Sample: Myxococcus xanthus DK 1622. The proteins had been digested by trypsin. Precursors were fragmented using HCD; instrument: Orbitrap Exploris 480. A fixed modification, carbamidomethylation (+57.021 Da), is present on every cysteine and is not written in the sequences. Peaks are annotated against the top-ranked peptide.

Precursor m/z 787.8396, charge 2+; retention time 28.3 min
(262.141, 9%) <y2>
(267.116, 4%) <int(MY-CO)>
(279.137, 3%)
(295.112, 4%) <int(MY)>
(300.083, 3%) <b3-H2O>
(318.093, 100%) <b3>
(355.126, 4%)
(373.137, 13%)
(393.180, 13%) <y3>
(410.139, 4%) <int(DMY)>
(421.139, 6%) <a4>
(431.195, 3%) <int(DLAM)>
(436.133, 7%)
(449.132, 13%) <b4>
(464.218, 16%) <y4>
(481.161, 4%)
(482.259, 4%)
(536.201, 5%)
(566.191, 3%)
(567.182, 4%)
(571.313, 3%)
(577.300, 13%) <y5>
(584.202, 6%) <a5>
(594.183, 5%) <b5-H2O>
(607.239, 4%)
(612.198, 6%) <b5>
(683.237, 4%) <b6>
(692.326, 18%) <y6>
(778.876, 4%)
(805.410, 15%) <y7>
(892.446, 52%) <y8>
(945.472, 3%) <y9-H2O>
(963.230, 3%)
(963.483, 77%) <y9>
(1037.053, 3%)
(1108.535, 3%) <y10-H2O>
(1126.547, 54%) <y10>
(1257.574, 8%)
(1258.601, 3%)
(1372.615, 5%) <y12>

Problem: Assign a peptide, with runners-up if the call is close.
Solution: {"SDDMYASIDLAMDK": "99%"}